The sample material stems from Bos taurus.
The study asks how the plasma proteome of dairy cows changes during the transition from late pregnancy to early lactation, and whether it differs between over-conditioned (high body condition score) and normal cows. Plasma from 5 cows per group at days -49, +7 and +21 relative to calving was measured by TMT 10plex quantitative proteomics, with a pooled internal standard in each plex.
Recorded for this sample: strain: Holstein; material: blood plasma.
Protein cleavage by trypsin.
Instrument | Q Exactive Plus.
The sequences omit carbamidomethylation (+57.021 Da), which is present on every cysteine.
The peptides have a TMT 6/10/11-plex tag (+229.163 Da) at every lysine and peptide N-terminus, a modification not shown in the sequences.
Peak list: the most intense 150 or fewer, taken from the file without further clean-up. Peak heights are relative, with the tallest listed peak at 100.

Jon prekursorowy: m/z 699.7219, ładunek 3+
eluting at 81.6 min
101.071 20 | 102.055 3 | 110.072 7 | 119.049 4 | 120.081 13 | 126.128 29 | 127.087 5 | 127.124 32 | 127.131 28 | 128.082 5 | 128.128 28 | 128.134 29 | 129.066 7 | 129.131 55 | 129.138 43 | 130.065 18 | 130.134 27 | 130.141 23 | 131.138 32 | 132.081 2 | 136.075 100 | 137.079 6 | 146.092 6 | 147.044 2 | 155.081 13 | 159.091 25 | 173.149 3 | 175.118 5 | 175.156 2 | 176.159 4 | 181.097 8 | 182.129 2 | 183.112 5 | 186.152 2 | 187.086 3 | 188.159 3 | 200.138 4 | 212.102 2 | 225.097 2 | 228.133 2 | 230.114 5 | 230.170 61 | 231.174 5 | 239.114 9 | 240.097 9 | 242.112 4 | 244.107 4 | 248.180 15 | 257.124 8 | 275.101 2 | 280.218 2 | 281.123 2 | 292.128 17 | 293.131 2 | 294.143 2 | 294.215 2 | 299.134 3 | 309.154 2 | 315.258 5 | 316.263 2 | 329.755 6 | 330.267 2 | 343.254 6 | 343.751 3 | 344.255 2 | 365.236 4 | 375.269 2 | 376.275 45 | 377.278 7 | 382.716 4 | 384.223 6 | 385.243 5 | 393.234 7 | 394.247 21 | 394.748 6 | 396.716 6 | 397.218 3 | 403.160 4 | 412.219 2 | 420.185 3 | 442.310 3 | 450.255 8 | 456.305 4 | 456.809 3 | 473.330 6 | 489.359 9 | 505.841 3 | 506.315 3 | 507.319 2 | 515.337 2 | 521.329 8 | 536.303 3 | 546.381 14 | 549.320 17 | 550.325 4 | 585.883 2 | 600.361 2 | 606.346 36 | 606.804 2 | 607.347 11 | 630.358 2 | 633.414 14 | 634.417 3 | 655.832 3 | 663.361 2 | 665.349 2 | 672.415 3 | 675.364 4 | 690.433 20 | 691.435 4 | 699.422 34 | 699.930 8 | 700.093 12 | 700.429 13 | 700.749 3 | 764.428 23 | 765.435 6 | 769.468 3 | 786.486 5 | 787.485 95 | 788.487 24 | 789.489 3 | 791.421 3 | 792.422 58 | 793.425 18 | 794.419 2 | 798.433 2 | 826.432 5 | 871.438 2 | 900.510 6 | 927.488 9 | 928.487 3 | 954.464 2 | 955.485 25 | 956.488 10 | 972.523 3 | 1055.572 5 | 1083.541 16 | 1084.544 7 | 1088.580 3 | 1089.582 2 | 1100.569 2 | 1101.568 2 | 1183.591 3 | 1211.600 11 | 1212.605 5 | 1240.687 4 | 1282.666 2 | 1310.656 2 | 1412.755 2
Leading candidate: not identified